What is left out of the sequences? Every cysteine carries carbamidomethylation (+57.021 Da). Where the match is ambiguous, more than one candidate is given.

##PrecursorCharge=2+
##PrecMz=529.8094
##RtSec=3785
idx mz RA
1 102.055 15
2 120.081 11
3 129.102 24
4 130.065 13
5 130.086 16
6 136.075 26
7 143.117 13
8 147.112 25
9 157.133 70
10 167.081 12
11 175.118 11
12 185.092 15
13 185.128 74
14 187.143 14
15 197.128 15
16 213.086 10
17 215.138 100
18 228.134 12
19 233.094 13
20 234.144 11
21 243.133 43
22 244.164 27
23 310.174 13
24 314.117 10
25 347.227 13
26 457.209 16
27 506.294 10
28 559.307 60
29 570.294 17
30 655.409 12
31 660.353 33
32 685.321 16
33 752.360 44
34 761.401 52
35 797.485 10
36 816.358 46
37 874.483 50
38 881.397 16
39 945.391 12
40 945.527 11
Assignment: LALTTPDISK
Est. probability: 99%
Other contenders: none
Modifications: none | Chemical formula: C47H83N11O16 | Mass error: +2.2 ppm
Peaks accounted for: 129.102 y1-H2O+ | 130.086 y1-NH3+ | 147.112 y1+ | 157.133 a2+ | 185.092 internal PD-CO | 185.128 b2+ | 187.143 internal LT-CO | 197.128 internal LT-H2O | 213.086 internal PD | 215.138 internal LT | 234.144 y2+ | 347.227 y3+ | 559.307 y5+ | 660.353 y6+ | 761.401 y7+ | 874.483 y8+ | 945.527 y9+

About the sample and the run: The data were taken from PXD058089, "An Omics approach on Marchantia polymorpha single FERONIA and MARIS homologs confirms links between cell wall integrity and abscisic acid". Organism of origin: Marchantia polymorpha. Sample details: run type: fraction series; material: thallus with rhizoids; pooled conditions: Tak-1, Tak-2, Mpfer-1, Mpmri-1; extract: strong cation exchange fractionation; fraction: SCX fraction 5. Proteolytic enzyme: trypsin. Run on Q Exactive Plus, fragmented with HCD.